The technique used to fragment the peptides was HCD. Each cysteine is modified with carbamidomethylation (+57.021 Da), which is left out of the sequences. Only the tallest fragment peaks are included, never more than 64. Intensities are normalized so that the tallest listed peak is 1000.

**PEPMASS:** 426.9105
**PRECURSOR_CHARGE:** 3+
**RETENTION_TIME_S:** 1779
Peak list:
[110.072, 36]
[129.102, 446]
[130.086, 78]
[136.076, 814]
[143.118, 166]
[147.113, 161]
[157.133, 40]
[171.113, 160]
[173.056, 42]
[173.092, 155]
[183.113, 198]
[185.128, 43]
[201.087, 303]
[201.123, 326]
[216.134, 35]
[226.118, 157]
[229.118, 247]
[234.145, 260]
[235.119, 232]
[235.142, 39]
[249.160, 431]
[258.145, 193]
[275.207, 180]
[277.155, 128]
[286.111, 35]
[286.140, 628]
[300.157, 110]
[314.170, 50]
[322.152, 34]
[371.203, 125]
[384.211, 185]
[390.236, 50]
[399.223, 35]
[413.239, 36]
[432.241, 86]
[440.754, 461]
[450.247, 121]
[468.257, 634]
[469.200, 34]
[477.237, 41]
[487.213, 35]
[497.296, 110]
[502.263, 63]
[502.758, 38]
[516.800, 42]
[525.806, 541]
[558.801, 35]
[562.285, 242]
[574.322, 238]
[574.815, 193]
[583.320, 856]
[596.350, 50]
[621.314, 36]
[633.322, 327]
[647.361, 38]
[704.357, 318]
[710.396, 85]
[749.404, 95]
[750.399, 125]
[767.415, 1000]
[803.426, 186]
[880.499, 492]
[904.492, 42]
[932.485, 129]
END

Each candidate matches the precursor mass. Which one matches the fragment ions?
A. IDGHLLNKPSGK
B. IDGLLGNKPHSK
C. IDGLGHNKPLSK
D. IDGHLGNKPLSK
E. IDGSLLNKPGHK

The answer is B. Matches among the b and y ions: 6 for A, 16 for B, 11 for C, 8 for D and 6 for E.

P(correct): 0.99
Assignments: 110.072 H immonium; 129.102 y1-H2O; 130.086 y1-NH3; 143.118 int(GL-CO); 147.113 y1; 171.113 int(GL); 173.056 int(DG); 201.123 a2; 216.134 y2-H2O; 226.118 y4-NH3²⁺; 229.118 b2; 234.145 y2; 235.119 int(PH); 258.145 a3; 286.140 b3; 322.152 int(PHS); 371.203 y3; 384.211 y7²⁺; 399.223 b4; 432.241 y8-NH3²⁺; 440.754 y8²⁺; 450.247 y4-H2O; 468.257 y4; 497.296 y9²⁺; 516.800 y10-H2O²⁺; 525.806 y10²⁺; 583.320 y11²⁺; 596.350 y5; 710.396 y6; 749.404 y7-H2O; 767.415 y7; 880.499 y8